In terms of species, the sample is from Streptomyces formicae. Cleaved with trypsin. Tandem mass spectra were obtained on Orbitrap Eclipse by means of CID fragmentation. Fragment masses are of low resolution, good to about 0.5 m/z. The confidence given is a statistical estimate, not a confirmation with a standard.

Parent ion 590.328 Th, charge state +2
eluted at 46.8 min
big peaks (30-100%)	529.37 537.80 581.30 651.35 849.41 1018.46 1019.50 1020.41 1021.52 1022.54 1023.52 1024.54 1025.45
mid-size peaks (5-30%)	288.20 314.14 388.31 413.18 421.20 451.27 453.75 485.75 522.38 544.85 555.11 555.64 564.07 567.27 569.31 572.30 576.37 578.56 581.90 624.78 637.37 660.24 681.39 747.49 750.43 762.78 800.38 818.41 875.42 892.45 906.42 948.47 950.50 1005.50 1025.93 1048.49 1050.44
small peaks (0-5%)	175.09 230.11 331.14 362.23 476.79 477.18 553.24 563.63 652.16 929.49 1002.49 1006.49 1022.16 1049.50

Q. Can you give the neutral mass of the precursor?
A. By the relation M = (m/z − 1.00728) × 2, M is 1178.641 Da.

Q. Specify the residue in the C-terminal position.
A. R = arginine.

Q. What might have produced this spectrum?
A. [TMTpro]-GC[Carbamidomethyl]EVVGVR - 99%

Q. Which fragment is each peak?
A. 175.09 (y1) | 331.14 (y3) | 529.37 (y5) | 818.41 (y7) | 362.23 (b1) | 522.38 (b2) | 651.35 (b3) | 750.43 (b4) | 849.41 (b5) | 906.42 (b6) | 1005.50 (b7) | 314.14 (y3-NH3) | 413.18 (y4-NH3) | 800.38 (y7-H2O) | 581.30 (p-H2O²⁺) | 652.16 (b3 iso1) | 1006.49 (b7 iso1)

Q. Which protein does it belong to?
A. Rifampin monooxygenase (KY5_0184, A0A291Q0U3), residues 119 to 126.

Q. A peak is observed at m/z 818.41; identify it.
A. The peak at m/z 818.41 is the ion y7, which here means the last 7 residues (CEVVGVR), charge 1+.

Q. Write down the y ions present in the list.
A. y1, y3, y5 and y7.